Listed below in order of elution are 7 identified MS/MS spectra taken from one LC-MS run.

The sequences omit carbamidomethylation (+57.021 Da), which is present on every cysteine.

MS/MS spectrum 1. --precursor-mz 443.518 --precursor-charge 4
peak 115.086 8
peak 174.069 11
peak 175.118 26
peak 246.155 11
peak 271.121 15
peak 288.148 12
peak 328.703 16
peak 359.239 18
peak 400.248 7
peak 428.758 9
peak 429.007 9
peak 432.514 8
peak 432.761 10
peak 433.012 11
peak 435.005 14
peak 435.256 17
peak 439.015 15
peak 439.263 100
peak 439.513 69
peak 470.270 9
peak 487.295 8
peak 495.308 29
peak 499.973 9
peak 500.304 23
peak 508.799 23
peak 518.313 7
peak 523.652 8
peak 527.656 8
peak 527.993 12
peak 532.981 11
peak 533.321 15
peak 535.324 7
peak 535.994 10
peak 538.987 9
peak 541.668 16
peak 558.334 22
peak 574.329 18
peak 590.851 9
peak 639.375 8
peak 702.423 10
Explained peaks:
y1 +R	175.118
y2 +A	246.155
y3 +L	359.239
y4 +Q	487.295
y5 +S	574.329
y6 +K	702.423
y9++ +GTR	508.799
y10++ +V	558.334
y13+++ +VIR	495.308
b2 +MR	288.148
b4 +VI	500.304
b5++ +R	328.703
b9++	535.324
b14+++	532.981
y4-NH3	470.270
b2-NH3	271.121
b5-NH3	639.375
b10-NH3++	590.851
precursor-H2O++++	439.015
precursor-NH3++++	439.263
precursor-NH3++++ isotope	439.513
Peptide: MRVIRVGTRKSQLAR
Estimated probability: 99%

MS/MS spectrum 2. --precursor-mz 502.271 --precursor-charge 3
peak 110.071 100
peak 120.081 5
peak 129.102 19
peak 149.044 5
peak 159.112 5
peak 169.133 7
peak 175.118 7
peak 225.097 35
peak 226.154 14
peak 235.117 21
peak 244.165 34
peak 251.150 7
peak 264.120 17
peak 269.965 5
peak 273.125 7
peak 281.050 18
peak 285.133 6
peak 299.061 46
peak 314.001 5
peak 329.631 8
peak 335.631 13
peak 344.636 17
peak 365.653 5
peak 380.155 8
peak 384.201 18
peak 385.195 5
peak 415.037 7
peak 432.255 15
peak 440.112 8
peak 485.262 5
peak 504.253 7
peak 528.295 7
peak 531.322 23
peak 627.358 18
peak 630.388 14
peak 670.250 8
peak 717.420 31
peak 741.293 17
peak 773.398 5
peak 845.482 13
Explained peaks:
y1 +R	175.118
y4 +AVS	432.255
y5 +V	531.322
y6 +V	630.388
y7 +S	717.420
y8 +Q	845.482
b2 +HS	225.097
b5-H2O	504.253
int IH	251.150
H immonium	110.071
Peptide: HSPSIHQSVVAVSR via the M+1 peak
Estimated probability: 90%

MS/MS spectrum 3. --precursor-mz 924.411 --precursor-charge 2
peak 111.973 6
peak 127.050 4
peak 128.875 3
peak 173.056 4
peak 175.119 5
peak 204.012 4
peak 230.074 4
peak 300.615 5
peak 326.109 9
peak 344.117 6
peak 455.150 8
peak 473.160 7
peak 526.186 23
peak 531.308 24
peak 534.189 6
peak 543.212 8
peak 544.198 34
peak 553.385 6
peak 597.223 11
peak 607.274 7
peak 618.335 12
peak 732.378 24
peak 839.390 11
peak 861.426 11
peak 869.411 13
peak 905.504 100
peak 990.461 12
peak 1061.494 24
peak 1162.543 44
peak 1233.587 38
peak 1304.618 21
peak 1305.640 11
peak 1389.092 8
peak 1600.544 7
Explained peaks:
y1 +R	175.119
y4 +PKM	531.308
y5 +S	618.335
y6 +N	732.378
y7 +E	861.426
y8 +E	990.461
y9 +A	1061.494
y10 +T	1162.543
y11 +A	1233.587
y12 +A	1304.618
b6	544.198
b7-H2O	597.223
Peptide: [+43.0058]-SGNGNAAATAEENSPKMR
Estimated probability: 90%

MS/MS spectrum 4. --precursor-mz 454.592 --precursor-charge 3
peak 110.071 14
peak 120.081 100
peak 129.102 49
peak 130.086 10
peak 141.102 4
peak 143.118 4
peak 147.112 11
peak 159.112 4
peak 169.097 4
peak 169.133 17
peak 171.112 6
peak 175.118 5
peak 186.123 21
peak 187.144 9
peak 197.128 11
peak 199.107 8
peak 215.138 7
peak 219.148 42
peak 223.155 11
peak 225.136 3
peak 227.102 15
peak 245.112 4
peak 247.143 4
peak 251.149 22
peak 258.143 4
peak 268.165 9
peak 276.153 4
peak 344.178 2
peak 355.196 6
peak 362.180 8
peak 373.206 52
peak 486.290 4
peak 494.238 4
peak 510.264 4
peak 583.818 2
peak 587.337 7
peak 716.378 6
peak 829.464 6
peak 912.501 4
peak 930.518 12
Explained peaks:
y1 +K	147.112
y2 +E	276.153
y3 +P	373.206
y4 +L	486.290
y5 +T	587.337
y6 +E	716.378
y7 +L	829.464
y8 +T	930.518
b2 +FV	247.143
y1-H2O	129.102
y1-NH3	130.086
y2-H2O	258.143
y3-H2O	355.196
y8-H2O	912.501
a2	219.148
int GK	186.123
int TL-CO	187.144
int TL-H2O	197.128
int PE-CO	199.107
int TL	215.138
int PE	227.102
int TLE	344.178
F immonium	120.081
Peptide: FVGKTLETLPEK
Estimated probability: 99%

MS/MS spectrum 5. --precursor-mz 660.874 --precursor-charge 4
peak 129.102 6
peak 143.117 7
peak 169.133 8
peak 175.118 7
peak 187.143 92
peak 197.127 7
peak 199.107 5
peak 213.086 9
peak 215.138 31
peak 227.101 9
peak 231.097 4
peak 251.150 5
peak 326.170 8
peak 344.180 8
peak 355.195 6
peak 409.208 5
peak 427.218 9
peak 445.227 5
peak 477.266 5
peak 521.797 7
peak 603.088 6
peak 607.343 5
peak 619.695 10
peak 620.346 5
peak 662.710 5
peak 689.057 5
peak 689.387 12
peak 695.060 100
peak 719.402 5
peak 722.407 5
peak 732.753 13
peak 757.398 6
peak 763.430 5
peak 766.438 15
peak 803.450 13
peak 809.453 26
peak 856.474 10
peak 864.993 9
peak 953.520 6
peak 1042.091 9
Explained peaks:
y1 +R	175.118
y13++	722.407
y16++ +SVV	864.993
y17+++ +K	619.695
y18+++ +E	662.710
y19++ +P	1042.091
y19+++	695.060
y20+++ +L	732.753
y21+++ +T	766.438
y22+++ +E	809.453
y22++++	607.343
b2 +TL	215.138
b3 +E	344.180
b4 +T	445.227
y14-NH3++	763.430
y16-NH3++	856.474
b2-H2O	197.127
b3-H2O	326.170
b4-H2O	427.218
a2	187.143
int PE-CO	199.107
int ET-H2O	213.086
int PE	227.101
int ET	231.097
int PEK	355.195
Peptide: TLETLPEKSVVGTSSLRRAAQLQR
Estimated probability: 90%

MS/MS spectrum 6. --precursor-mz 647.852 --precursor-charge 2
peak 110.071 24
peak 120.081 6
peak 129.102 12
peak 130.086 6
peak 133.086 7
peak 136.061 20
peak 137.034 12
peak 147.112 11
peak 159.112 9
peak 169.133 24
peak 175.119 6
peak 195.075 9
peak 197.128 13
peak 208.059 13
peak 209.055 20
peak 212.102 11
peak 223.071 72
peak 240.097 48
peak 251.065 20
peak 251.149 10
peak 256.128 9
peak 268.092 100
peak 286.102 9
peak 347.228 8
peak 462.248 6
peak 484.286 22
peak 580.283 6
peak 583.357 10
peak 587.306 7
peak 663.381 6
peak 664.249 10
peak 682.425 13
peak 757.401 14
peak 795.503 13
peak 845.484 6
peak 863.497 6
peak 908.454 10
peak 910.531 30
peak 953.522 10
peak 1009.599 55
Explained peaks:
y1 +K	147.112
y3 +SL	347.228
y4 +H	484.286
y5 +V	583.357
y6 +V	682.425
y7 +L	795.503
y8 +D	910.531
y9 +V	1009.599
b2 +[+42.0106]-NE	286.102
y1-H2O	129.102
y1-NH3	130.086
b2-H2O	268.092
H immonium	110.071
Peptide: [+42.0106]-NEVDLVVHSLK
Estimated probability: 99%

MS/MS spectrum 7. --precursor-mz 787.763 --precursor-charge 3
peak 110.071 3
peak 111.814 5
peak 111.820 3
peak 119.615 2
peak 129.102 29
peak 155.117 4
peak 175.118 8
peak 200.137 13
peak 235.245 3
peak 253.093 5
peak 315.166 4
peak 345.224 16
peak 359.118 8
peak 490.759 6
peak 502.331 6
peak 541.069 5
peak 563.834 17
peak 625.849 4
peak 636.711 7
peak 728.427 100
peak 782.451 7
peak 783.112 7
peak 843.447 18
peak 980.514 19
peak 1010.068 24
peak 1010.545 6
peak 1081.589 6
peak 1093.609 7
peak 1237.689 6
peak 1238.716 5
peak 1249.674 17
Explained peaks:
y1 +R	175.118
y4 +TLL	502.331
y6 +PE	728.427
y7 +D	843.447
y8 +H	980.514
y8++	490.759
y9 +L	1093.609
y11 +GV	1249.674
b2 +AK	200.137
b3 +D	315.166
int HD	253.093
int DQD	359.118
H immonium	110.071
Peptide: AKDQDILDLVGVLHDPETLLR via the M+1 peak
Estimated probability: 90%

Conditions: Source organism: Homo sapiens. The peptides result from digestion with trypsin. Fragmented using HCD.